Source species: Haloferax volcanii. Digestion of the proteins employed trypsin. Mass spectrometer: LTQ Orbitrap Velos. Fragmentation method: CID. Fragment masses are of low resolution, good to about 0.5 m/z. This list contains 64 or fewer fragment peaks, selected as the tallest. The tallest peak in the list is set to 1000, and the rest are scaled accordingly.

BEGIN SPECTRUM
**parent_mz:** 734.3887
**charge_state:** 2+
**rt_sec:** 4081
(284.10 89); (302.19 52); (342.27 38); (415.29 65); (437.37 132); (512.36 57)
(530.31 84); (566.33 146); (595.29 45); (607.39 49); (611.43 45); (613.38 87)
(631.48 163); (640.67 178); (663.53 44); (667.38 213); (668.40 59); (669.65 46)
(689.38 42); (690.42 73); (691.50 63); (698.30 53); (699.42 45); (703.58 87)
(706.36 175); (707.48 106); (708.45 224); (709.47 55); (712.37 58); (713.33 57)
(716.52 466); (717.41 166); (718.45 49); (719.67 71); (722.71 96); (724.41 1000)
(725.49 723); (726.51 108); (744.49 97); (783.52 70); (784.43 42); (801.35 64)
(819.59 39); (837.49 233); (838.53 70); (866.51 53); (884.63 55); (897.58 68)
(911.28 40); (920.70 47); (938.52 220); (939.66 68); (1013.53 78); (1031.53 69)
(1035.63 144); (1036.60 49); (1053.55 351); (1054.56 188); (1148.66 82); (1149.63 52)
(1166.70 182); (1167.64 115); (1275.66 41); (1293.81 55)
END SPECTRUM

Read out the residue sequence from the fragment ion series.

From precursor m/z 734.3887 and charge 2+, the neutral mass comes to 1466.763 Da.

Take water plus a proton (19.018) as the start and read the y series from the C-terminus:
y? 437.37: +418.35 = a gap (residues unknown)
y? 566.33: +128.96 = E
y? 667.38: +101.05 = T
y? 724.41: +57.03 = G
y? 837.49: +113.08 = L/I
y? 938.52: +101.03 = T
y? 1053.55: +115.03 = D
y? 1166.70: +113.15 = L/I
Taking the last y ion from MH+ leaves 301.07 = maybe D + W; order not shown

b ions: N-terminus first, starting mass one proton (1.007):
b? 302.19: +301.18 = maybe D + W; order not shown
b? 415.29: +113.10 = L/I
b? 530.31: +115.02 = D
b? 744.49: +214.18 = maybe D + V, or L/I + T; order not shown
b? 801.35: +56.86 = G
b? 1031.53: +230.18 = maybe D + D, or E + T, or M + V; order not shown
b? 1293.81: +262.28 = maybe D + F, or D + M(+15.99), or M + M, or V + Y; order not shown
End of the b ladder to MH+ - H2O: 155.95 = R

The steps fix <301.18>LDTLGTE<262.28>R, where a mass stands for residues that they leave open. Read L as L or I.

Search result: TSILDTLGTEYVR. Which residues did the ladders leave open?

TSI accounts for the 301.18 gap (calc. 301.164).
YV accounts for the 262.28 gap (calc. 262.132).
The whole peptide comes to 1466.762 Da, against 1466.763 measured.

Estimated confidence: firm, 99%
Ions assigned:
437.37 y3
566.33 y4
667.38 y5
724.41 y6
837.49 y7
938.52 y8
1053.55 y9
1166.70 y10
640.67 y11^2
302.19 b3
415.29 b4
530.31 b5
744.49 b7
801.35 b8
1031.53 b10
1293.81 b12
706.36 y6-H2O
819.59 y7-H2O
1035.63 y9-H2O
1148.66 y10-H2O
284.10 b3-H2O
512.36 b5-H2O
613.38 b6-H2O
783.52 b8-H2O
884.63 b9-H2O
1013.53 b10-H2O
1275.66 b12-H2O
631.48 b6 or y11-H2O^2
668.40 y5 iso1
784.43 b8-H2O iso1
838.53 y7 iso1
939.66 y8 iso1
1054.56 y9 iso1
1167.64 y10 iso1